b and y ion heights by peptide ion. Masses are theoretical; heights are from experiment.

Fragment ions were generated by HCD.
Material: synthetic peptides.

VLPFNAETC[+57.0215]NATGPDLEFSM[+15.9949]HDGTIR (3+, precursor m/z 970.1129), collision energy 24
213.160	333	b2
446.272	111	y4
661.314	222	y11 2+
767.354	222	y13 2+
795.865	333	y14 2+
846.388	333	y15 2+
881.907	222	y16 2+
932.425	111	y8
938.928	222	y17 2+
1018.944	333	y18 2+
1069.468	777	y19 2+
1079.494	111	y9
1133.989	666	y20 2+
1169.507	444	y21 2+
1226.529	555	y22 2+
1300.063	222	y23 2+
1348.589	999	y24 2+

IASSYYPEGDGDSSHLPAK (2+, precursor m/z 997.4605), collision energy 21
315.203	250	y3
685.319	250	b6
736.836	125	y14 2+
905.400	250	y17 2+
1083.463	125	b10
1309.602	999	y13
1472.665	250	y14
1679.718	125	b16

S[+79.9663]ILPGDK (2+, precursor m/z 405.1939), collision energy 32
147.113	80	y1
208.611	50	y4 2+
262.140	90	y2
265.153	50	y5 2+
281.090	40	b2
319.161	150	y3
416.214	999	y4
529.298	360	y5
642.382	20	y6

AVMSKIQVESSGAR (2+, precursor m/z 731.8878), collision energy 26
171.113	150	b2
175.119	160	y1
302.153	80	b3
389.185	230	b4
390.210	40	y4
477.242	170	y5
517.280	190	b5
537.799	160	y10 2+
581.315	430	y11 2+
606.284	340	y6
630.364	400	b6
646.835	899	y12 2+
696.369	160	y13 2+
705.353	420	y7
758.423	80	b7
833.411	959	y8
857.491	120	b8
946.495	999	y9
1074.590	200	y10
1161.622	280	y11
1292.663	50	y12

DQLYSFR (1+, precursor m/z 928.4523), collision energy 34
175.119	549	y1
244.093	779	b2
322.187	100	y2
357.177	549	b3
409.219	60	y3
520.240	70	b4
572.283	100	y4
813.425	999	y6

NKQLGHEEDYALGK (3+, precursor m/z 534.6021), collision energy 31
147.113	240	y1
204.134	659	y2
317.218	240	y3
339.688	140	b6 2+
371.204	70	b3
388.255	130	y4
404.209	70	b7 2+
468.730	50	b8 2+
484.288	90	b4
526.244	140	b9 2+
531.249	300	y9 2+
541.309	60	b5
551.319	210	y5
559.759	480	y10 2+
607.775	200	b10 2+
616.301	999	y11 2+
643.294	280	b11 2+
666.346	220	y6
678.368	60	b6
680.331	280	y12 2+
699.836	60	b12 2+
728.347	20	b13 2+
744.378	809	y13 2+
795.388	320	y7
924.431	300	y8
1051.480	20	b9
1061.490	30	y9
1118.511	40	y10
1214.544	20	b10
1231.595	50	y11
1285.581	70	b11

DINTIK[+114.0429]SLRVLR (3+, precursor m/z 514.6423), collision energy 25
229.118	180	b2
343.161	40	b3
372.248	40	y6 2+
444.209	30	b4
493.317	180	y7 2+
549.859	180	y8 2+
600.383	270	y9 2+
657.404	999	y10 2+

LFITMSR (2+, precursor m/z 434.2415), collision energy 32
175.119	80	y1
261.160	230	b2
262.151	30	y2
393.191	90	y3
494.239	539	y4
607.323	999	y5
754.392	280	y6

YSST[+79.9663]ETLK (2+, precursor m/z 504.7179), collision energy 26
147.113	170	y1
251.103	500	b2
260.197	60	y2
361.245	110	y3
379.670	20	y6 2+
423.186	60	y7 2+
490.287	130	y4
671.301	30	y5
749.239	20	b6
758.333	500	y6
845.365	999	y7

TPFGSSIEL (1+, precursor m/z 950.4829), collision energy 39
132.102	46	y1
199.108	999	b2
261.145	57	y2
346.176	574	b3
374.229	23	y3
403.198	735	b4
490.230	230	b5
577.262	138	b6
690.346	46	b7
819.388	11	b8
849.435	23	y8